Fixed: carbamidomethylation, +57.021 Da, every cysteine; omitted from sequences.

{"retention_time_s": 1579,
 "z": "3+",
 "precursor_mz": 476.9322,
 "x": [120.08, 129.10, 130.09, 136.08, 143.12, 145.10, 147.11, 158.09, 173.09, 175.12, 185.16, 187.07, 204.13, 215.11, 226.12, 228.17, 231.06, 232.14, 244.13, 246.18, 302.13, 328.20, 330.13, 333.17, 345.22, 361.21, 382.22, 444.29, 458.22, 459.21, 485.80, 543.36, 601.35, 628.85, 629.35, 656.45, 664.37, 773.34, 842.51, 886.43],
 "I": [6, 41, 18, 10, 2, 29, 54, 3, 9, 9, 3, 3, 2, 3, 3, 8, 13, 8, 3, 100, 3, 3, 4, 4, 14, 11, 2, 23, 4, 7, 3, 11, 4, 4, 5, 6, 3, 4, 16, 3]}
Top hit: TAGNDKGELVVLGR
Probability: 99%
Modified residues: none | Bond coverage: 10 of 13 | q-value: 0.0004 | Residues the ladder does not order: G3-D5, G7-E8
Assigned peaks: [(145.10, "a(2)"), (158.09, "y(1)-NH3"), (173.09, "b(2)"), (175.12, "y(1)"), (215.11, "y(2)-NH3"), (232.14, "y(2)"), (328.20, "y(3)-NH3"), (345.22, "y(3)"), (444.29, "y(4)"), (485.80, "y(9)++"), (543.36, "y(5)"), (628.85, "y(12)++"), (629.35, "y(12)++ isotope"), (656.45, "y(6)"), (664.37, "y(13)++"), (773.34, "b(8)"), (842.51, "y(8)"), (886.43, "b(9)")]

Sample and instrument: The proteins had been digested by trypsin. Spectra were recorded on Q Exactive using HCD fragmentation.